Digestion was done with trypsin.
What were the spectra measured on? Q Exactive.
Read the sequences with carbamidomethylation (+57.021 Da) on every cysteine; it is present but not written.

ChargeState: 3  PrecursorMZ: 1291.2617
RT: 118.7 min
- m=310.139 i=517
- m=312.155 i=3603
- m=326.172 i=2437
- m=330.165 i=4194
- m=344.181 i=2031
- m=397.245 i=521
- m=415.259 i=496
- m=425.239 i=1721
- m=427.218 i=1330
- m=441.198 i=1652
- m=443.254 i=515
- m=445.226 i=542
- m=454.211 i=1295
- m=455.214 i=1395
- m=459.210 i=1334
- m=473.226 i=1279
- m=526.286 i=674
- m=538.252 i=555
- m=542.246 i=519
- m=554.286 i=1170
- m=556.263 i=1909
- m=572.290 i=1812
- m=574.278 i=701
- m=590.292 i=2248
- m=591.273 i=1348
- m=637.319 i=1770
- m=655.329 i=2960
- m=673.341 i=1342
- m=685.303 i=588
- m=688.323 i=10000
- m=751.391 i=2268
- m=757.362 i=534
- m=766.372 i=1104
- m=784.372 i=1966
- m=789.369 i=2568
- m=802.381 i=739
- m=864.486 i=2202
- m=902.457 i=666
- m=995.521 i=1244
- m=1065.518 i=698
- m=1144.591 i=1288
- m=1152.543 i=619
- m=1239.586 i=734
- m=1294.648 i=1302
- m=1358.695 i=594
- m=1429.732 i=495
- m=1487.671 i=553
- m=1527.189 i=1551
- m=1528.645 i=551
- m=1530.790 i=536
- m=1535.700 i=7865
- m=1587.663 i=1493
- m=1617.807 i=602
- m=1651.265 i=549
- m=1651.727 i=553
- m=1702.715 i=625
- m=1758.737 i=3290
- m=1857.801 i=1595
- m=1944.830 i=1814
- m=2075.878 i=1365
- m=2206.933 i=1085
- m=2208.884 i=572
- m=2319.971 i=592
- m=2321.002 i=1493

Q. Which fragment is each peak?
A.
454.211 → y3 +FCK
591.273 → y4 +H
688.323 → y5 +P
789.369 → y6 +T
902.457 → y7 +L
1065.518 → y8 +Y
1152.543 → y9 +S
1239.586 → y10 +S
1587.663 → y13 +GCM
1758.737 → y15 +GN
1857.801 → y16 +V
1944.830 → y17 +S
2075.878 → y18 +M
2206.933 → y19 +M
2319.971 → y20 +L
1535.700 → y27++
330.165 → b3 +VET
443.254 → b4 +L
572.290 → b5 +E
673.341 → b6 +T
802.381 → b7 +E
1527.189 → y27-NH3++
312.155 → b3-H2O
425.239 → b4-H2O
554.286 → b5-H2O
655.329 → b6-H2O
784.372 → b7-H2O
310.139 → PPD internal
326.172 → PDL internal
344.181 → ETL internal
427.218 → PDLT internal
445.226 → TLET internal
473.226 → ETLE internal

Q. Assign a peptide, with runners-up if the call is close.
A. VETLETEPPDLTNILMMSVGNGCMSSYLTPHFCK, probability 0.99

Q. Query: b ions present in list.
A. b3, b4, b5, b6 and b7.